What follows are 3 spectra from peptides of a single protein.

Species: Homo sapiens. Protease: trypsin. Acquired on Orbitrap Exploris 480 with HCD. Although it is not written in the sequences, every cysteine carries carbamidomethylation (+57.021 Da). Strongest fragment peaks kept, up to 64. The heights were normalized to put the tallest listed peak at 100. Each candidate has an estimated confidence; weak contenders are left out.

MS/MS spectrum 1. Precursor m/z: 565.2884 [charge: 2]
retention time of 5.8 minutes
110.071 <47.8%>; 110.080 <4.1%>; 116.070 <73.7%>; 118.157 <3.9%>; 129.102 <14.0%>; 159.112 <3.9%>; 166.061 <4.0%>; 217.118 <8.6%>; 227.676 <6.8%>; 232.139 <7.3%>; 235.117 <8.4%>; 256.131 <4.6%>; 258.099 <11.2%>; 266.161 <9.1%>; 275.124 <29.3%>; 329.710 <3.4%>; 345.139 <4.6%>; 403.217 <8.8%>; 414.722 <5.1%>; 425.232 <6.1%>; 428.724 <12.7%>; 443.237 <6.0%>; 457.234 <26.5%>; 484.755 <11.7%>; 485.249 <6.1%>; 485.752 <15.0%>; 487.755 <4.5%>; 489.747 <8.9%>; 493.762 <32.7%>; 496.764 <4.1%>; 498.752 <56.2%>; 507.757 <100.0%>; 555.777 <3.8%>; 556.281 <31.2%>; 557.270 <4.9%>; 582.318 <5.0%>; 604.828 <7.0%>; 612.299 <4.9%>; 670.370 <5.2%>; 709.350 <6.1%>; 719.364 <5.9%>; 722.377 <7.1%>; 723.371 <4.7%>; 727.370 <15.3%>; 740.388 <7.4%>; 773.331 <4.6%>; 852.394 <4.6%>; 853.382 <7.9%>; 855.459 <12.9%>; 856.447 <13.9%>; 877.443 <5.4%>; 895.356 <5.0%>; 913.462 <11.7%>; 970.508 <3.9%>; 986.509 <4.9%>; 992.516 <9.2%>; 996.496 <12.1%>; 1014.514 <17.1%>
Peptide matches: {"HHKPGLGEGTP": "99%"}
What each peak is: imm(H) = 110.071, y1 = 116.070, y2 = 217.118, y3-H2O = 256.131, int HK = 266.161, b2 = 275.124, int GEGT = 345.139, b3 = 403.217, b8(2+) = 428.724, b9(2+) = 457.234, y10-H2O(2+) = 487.755, y10(2+) = 496.764, b10-H2O(2+) = 498.752, b10(2+) = 507.757, precursor-H2O(2+) = 556.281, y7-H2O = 612.299, b6 = 670.370, y8-H2O = 709.350, y8 = 727.370, y9 = 855.459, b8 = 856.447, b9 = 913.462, a10 = 986.509, y10 = 992.516, b10-H2O = 996.496, b10 = 1014.514

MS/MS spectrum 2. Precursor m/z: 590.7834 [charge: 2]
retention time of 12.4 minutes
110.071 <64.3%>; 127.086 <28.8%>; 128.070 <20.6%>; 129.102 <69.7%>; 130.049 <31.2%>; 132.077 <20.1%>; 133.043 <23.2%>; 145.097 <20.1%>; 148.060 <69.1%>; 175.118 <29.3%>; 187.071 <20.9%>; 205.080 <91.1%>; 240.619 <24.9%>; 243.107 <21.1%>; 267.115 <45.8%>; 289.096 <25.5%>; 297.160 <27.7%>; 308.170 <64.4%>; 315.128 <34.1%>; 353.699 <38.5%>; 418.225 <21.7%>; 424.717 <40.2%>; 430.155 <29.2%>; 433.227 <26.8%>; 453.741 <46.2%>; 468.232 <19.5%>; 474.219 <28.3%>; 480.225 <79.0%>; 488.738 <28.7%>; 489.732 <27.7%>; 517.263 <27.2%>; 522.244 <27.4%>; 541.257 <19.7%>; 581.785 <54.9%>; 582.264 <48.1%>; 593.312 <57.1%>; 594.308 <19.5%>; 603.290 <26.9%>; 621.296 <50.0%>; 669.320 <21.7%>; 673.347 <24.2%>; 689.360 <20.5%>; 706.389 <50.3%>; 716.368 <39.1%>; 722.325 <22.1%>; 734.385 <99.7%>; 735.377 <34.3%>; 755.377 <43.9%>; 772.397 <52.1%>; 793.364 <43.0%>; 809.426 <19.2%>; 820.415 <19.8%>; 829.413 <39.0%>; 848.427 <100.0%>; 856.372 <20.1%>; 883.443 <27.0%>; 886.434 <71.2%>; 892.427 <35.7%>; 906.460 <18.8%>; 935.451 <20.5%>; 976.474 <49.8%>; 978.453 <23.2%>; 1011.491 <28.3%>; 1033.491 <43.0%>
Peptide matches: {"LGHPDTLNQGE": "99%"}
What each peak is: imm(H) = 110.071, y1-H2O = 130.049, y1 = 148.060, y2-H2O = 187.071, y2 = 205.080, int NQ = 243.107, b3 = 308.170, y3-H2O = 315.128, b8(2+) = 424.717, y4-NH3 = 430.155, b9-NH3(2+) = 480.225, b9(2+) = 488.738, b10(2+) = 517.263, int PDTLN = 541.257, precursor-H2O(2+) = 581.785, precursor-NH3(2+) = 582.264, b6-H2O = 603.290, b6 = 621.296, int PDTLNQ = 669.320, a7 = 706.389, b7-H2O = 716.368, b7 = 734.385, b8 = 848.427, y8-NH3 = 856.372, b9 = 976.474, b10 = 1033.491

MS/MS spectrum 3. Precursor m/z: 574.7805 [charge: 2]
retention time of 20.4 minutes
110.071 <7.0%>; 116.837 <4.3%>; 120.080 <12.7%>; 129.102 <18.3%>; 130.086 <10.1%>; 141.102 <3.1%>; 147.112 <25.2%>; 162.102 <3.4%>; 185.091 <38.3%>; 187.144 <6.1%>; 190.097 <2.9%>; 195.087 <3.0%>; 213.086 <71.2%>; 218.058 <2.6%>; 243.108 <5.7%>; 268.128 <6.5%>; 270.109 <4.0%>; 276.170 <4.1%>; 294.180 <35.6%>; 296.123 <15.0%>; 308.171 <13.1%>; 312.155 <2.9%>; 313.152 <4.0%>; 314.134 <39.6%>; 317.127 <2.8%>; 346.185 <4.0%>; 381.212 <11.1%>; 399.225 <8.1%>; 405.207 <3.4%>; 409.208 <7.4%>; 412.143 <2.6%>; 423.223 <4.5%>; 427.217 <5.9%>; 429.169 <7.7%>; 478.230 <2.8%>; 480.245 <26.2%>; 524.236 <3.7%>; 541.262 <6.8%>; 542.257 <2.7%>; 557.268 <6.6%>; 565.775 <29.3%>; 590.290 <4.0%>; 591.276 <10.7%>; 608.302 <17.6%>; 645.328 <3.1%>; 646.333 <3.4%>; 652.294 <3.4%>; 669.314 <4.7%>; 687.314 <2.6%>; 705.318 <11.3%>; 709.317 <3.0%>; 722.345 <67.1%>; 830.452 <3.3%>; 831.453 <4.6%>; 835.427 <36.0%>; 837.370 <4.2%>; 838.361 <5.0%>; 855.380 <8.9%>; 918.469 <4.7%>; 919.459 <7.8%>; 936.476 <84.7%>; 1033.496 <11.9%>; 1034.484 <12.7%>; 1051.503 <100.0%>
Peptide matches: {"PDTLNQGEFK": "99%"}
What each peak is: imm(F) = 120.080, y1-H2O = 129.102, y1-NH3 = 130.086, y1 = 147.112, a2 = 185.091, b2 = 213.086, int NQ = 243.108, y2-H2O = 276.170, y2 = 294.180, b3-H2O = 296.123, b3 = 314.134, a4 = 399.225, b4-H2O = 409.208, y3 = 423.223, b4 = 427.217, int NQGE = 429.169, y4 = 480.245, b5-NH3 = 524.236, b5 = 541.262, precursor-H2O(2+) = 565.775, y5-H2O = 590.290, y5-NH3 = 591.276, y5 = 608.302, b6-NH3 = 652.294, b6 = 669.314, y6-NH3 = 705.318, b7-NH3 = 709.317, y6 = 722.345, y7 = 835.427, b8-H2O = 837.370, b8-NH3 = 838.361, b8 = 855.380, y8-H2O = 918.469, y8 = 936.476, y9-H2O = 1033.496, y9-NH3 = 1034.484, y9 = 1051.503

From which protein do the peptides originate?
Protein S100-A9 (S100A9, P06702).

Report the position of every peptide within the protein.
LGHPDTLNQGE (26-36), PDTLNQGEFK (29-38), HHKPGLGEGTP (104-114).

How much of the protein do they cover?
They cover 21% of the protein, 24 of its 114 residues.